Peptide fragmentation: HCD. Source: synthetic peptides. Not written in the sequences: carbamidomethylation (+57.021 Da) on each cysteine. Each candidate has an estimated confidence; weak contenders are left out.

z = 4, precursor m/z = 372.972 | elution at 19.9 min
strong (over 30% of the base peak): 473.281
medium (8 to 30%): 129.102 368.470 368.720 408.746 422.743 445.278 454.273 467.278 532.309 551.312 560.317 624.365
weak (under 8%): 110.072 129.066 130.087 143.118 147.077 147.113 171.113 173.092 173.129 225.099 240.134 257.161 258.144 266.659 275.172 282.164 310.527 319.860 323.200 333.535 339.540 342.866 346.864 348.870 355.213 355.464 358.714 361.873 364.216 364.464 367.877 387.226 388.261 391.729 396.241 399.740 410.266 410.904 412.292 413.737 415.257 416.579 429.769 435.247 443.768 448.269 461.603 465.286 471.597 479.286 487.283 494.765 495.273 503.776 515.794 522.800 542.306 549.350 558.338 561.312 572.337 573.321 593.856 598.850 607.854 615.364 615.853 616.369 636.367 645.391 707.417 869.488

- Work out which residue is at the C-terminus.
  Lysine, symbol K.

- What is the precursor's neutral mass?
  Neutral mass = 4 × (m/z − 1.00728) = 1487.859 Da.

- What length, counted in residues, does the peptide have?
  The peptide has 14 residues.

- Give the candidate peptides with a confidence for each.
  - AGLKIHSHLSGIQK 0.99

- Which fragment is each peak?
  y13^3 at 473.281 | parent-H2O^4 at 368.470 | y12^3 at 454.273 | parent-NH3^4 at 368.720 | b8^2 at 422.743 | y5 at 532.309 | b11^2 at 551.312 | y1-H2O at 129.102 | y4 at 445.278 | y10^2 at 560.317 | y11^2 at 624.365 | b10^3 at 348.870 | b12^2 at 607.854 | y11^3 at 416.579 | y9^2 at 503.776 | b9^2 at 479.286 | y2-NH3 at 258.144 | y8^2 at 435.247 | y1 at 147.113 | b11-H2O^2 at 542.306 | b8-H2O^2 at 413.737 | y6 at 645.391 | b2 at 129.066 | y2 at 275.172 | int GL-CO at 143.118 | y13^4 at 355.213 | y1-NH3 at 130.087 | y6^2 at 323.200 | y2-H2O at 257.161 | imm(H) at 110.072 | y13^4 iso1 at 355.464 | b11^3 at 367.877 | b8^3 at 282.164 | y7^2 at 391.729 | y5^2 at 266.659 | int GL at 171.113 | b7 at 707.417 | b10^2 at 522.800 | b12-H2O^2 at 598.850 | y11-H2O^2 at 615.364 | int GLKI at 412.292 | y8 at 869.488 | int HS at 225.099 | b9^3 at 319.860 | y11-NH3^2 at 615.853